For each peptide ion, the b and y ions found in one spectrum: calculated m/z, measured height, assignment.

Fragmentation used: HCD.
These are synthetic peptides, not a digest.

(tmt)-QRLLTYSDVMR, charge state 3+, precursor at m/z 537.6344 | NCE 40
	175.119;100% (y1)
	203.118;2% (y3++)
	257.669;14% (b2++)
	306.159;4% (y2)
	314.211;2% (b3++)
	358.229;5% (b1)
	370.753;2% (b4++)
	405.228;32% (y3)
	421.276;5% (b5++)
	502.808;3% (b6++)
	514.330;2% (b2)
	520.255;5% (y4)
	546.324;5% (b7++)
	603.838;62% (b8++)
	607.287;14% (y5)
	653.372;5% (b9++)
	718.892;2% (b10++)
	770.350;9% (y6)
	984.482;2% (y8)
	1097.566;1% (y9)
	1206.668;4% (b8)

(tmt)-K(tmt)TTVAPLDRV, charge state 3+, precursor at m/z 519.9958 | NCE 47
	118.086;4% (y1)
	274.187;85% (y2)
	294.218;15% (b1++)
	300.179;3% (y5++)
	344.742;24% (b2++)
	389.214;5% (y3)
	395.265;100% (b3++)
	444.800;77% (b4++)
	480.318;73% (b5++)
	502.298;5% (y4)
	528.845;4% (b6++)
	585.387;2% (b7++)
	587.428;6% (b1)
	599.351;15% (y5)
	642.900;7% (b8++)
	670.388;17% (y6)
	688.476;3% (b2)
	769.457;5% (y7)
	789.523;5% (b3)
	870.504;4% (y8)
	888.592;4% (b4)
	959.629;4% (b5)
	971.552;6% (y9)

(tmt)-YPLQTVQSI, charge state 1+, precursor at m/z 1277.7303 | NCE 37
	132.102;2% (y1)
	347.193;2% (y3)
	393.234;100% (b1)
	490.286;21% (b2)
	603.370;24% (b3)
	731.429;33% (b4)
	788.451;9% (y7)
	832.477;23% (b5)
	931.545;7% (b6)
	1059.604;4% (b7)

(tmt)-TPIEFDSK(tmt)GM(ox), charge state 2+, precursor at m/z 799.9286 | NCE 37
	331.218;100% (b1)
	428.271;2% (b2)
	541.355;10% (b3)
	580.333;1% (y3)
	667.365;6% (y4)
	670.397;13% (b4)
	688.895;3% (b8++)
	717.406;4% (b9++)
	782.392;2% (y5)
	817.466;4% (b5)
	929.460;2% (y6)
	932.493;14% (b6)
	1019.525;3% (b7)
	1058.503;2% (y7)
	1268.639;4% (y9)

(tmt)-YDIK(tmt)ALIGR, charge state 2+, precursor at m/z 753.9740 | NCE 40
	175.119;51% (y1)
	232.140;22% (y2)
	345.224;13% (y3)
	393.234;21% (b1)
	443.805;2% (y6++)
	458.309;12% (y4)
	489.805;18% (b4++)
	500.347;57% (y7++)
	508.260;100% (b2)
	525.323;44% (b5++)
	529.346;20% (y5)
	557.861;8% (y8++)
	581.865;52% (b6++)
	621.345;21% (b3)
	638.407;21% (b7++)
	666.918;13% (b8++)
	886.604;13% (y6)
	978.602;23% (b4)
	999.688;75% (y7)
	1049.640;16% (b5)
	1114.715;24% (y8)
	1162.724;11% (b6)
	1275.808;5% (b7)
	1332.829;37% (b8)

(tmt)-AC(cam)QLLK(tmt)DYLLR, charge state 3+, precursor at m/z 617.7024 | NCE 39
	175.119;61% (y1)
	288.203;5% (y2)
	301.207;11% (b1)
	401.287;2% (y3)
	461.238;7% (b2)
	518.821;2% (y6++)
	564.350;59% (y4)
	575.363;5% (y7++)
	586.865;11% (b6++)
	589.297;16% (b3)
	631.905;5% (y8++)
	644.378;100% (b7++)
	679.377;5% (y5)
	695.935;2% (y9++)
	702.381;9% (b4)
	725.910;32% (b8++)
	775.950;9% (y10++)
	782.452;23% (b9++)
	815.465;5% (b5)
	838.994;16% (b10++)
	1036.635;5% (y6)

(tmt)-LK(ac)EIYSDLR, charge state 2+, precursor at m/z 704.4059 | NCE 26
	175.119;5% (y1)
	288.203;100% (y2)
	343.254;5% (b1)
	513.360;3% (b2)
	642.402;5% (b3)
	653.325;1% (y5)
	755.486;6% (b4)
	766.409;3% (y6)
	895.452;1% (y7)
	918.550;2% (b5)
	1005.582;1% (b6)
	1065.557;3% (y8)
	1120.609;61% (b7)
	1233.693;2% (b8)

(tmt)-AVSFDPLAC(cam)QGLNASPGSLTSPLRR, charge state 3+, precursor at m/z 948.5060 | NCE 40
	175.119;19% (y1)
	271.182;1% (y4++)
	301.207;21% (b1)
	314.698;1% (y5++)
	400.276;16% (b2)
	487.308;15% (b3)
	541.357;2% (y4)
	542.317;5% (y10++)
	585.833;3% (y11++)
	621.352;2% (y12++)
	628.389;2% (y5)
	634.376;10% (b4)
	678.373;2% (y13++)
	729.437;1% (y6)
	734.915;1% (y14++)
	749.403;100% (b5)
	763.426;2% (y15++)
	827.455;2% (y16++)
	846.456;8% (b6)
	907.471;2% (y17++)
	959.540;18% (b7)
	986.574;1% (y9)
	1030.577;19% (b8)
	1048.057;44% (y20++)
	1083.627;6% (y10)
	1170.659;3% (y11)
	1190.608;4% (b9)
	1222.621;1% (y23++)
	1241.696;2% (y12)
	1272.155;1% (y24++)
	1318.666;1% (b10)
	1335.200;1% (b24++)
	1355.739;2% (y13)
	1375.688;2% (b11)

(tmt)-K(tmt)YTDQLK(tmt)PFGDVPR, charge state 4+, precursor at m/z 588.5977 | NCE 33
	175.119;14% (y1)
	272.172;8% (y2)
	294.218;8% (b1++)
	371.240;60% (y3)
	375.749;4% (b2++)
	426.273;5% (b3++)
	483.787;49% (b4++)
	522.327;35% (b7+++)
	543.289;3% (y5)
	547.816;8% (b5++)
	572.837;5% (y8++)
	587.428;1% (b1)
	603.701;3% (b9+++)
	604.358;9% (b6++)
	622.708;1% (b10+++)
	629.379;4% (y9++)
	661.050;100% (b11+++)
	690.357;1% (y6)
	693.409;18% (y10++)
	694.073;12% (b12+++)
	726.424;5% (b13+++)
	750.922;3% (y11++)
	782.987;3% (b7++)
	787.410;16% (y7)
	801.446;3% (y12++)
	882.978;3% (y13++)
	966.566;1% (b4)

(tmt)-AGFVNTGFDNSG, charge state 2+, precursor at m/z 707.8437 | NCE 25
	163.071;15% (y2)
	277.114;23% (y3)
	301.207;7% (b1)
	392.141;18% (y4)
	505.297;27% (b3)
	539.210;10% (y5)
	604.366;85% (b4)
	697.279;15% (y7)
	718.409;100% (b5)
	819.456;65% (b6)
	876.478;97% (b7)
	1023.546;98% (b8)
	1138.573;68% (b9)
	1252.616;12% (b10)